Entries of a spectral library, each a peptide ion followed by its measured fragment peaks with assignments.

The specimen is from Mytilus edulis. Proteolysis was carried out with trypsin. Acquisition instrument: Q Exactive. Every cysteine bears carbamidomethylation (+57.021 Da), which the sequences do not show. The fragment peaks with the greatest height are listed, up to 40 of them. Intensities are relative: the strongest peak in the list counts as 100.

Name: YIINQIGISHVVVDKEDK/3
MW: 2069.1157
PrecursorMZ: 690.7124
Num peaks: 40
147.11 24 y1
175.12 15
199.18 16
212.10 8
217.08 18
226.12 15
228.13 14 int. IN
243.11 16 int. NQ
249.16 100 a2
262.14 19 y2
277.15 33 b2
316.10 14
341.22 18 int. IIN
343.20 15 int. VDK
346.12 16
356.19 19 int. INQ
391.20 24
519.27 23 y4
571.80 15
606.30 12
627.34 16
634.30 8 y5
719.89 14 y13^2
733.37 21 y6
769.39 8
770.39 16
832.44 45 y7
833.43 17
841.45 17
889.46 10
897.48 26 y16^2
931.51 23 y8
1037.50 16
1052.54 15
1068.56 13 y9
1069.59 23
1136.57 9
1142.59 51
1155.59 30 y10
1325.70 37 y12
Match probability: 0.99

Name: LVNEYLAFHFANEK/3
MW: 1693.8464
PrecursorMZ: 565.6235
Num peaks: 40
120.08 88 F immonium
129.10 45 y1-H2O
130.09 24 y1-NH3
136.08 88 Y immonium
147.11 27 y1
175.12 33
185.16 100 a2
187.14 44
197.13 22
213.16 18 b2
215.14 43
216.10 29 int. NE-CO
234.12 19
243.13 24
244.09 56 int. NE
249.12 20
249.16 20
285.13 34 int. FH
356.17 19 int. AFH
407.16 46 int. NEY
414.27 65
461.23 21 y4
474.27 26
561.30 76
605.37 18
608.30 45 y5
609.32 21
627.38 19
674.38 83
745.36 55 y6
746.36 19
785.40 19
803.42 94 b7
892.43 35 y7
916.51 97
963.47 68 y8
1017.54 27
1040.53 31
1076.55 38 y9
1239.62 20 y10
Match probability: 0.99